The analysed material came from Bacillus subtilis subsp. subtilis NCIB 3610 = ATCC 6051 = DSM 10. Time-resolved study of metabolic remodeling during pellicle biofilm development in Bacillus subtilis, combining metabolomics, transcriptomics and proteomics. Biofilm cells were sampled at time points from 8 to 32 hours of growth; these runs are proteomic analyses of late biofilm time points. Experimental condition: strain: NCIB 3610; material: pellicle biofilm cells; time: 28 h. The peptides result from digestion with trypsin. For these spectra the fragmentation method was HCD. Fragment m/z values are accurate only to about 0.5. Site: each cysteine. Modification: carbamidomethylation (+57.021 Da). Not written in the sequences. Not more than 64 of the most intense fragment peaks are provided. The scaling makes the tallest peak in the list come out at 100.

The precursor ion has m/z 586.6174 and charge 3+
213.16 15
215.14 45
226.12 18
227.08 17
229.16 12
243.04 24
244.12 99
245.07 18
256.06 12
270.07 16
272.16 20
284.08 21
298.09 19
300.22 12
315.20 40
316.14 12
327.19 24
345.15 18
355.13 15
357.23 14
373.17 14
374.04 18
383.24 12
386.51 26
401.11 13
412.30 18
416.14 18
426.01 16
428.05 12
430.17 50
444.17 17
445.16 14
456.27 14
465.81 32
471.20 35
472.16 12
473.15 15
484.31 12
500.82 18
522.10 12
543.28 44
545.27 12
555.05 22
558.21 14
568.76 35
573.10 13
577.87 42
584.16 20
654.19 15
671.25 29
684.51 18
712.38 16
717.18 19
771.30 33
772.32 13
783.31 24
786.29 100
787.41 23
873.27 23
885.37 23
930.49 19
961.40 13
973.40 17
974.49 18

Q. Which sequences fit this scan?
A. ATDGVEWNVDQIDAPK, probability 99%

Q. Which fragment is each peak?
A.
244.12: y2
315.20: y3
430.17: y4
543.28: y5
671.25: y6
786.29: y7
885.37: y8
345.15: b4
444.17: b5
573.10: b6
873.27: b8
226.12: y2-H2O
298.09: y3-NH3
270.07: b3-H2O
416.14: a5
787.41: y7 isotope

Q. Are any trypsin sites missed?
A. It has none.